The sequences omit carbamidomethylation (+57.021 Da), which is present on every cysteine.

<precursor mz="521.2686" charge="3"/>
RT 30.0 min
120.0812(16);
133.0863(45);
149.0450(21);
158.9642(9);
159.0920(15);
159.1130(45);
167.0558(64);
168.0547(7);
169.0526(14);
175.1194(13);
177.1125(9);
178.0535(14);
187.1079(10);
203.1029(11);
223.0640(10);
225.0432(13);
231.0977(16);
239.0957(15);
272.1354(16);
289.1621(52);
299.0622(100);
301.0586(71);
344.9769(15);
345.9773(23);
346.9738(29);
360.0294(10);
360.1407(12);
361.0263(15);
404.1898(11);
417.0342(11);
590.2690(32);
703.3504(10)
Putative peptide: SVTEEISIIWDNR, 50%; else SVTEEISLIWDNR, 50%
Mass alone cannot separate the I and L versions.
Precursor neutral mass: 1560.784 Da
Ion assignments for the first candidate: 159.0920 imm. W, 159.1130 a2, 175.1194 y1, 187.1079 b2, 272.1354 y2-17, 289.1621 y2, 360.1407 int. TEE, 404.1898 y3, 590.2690 y4, 703.3504 y5

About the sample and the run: Protein cleavage by trypsin. The instrument was Q Exactive.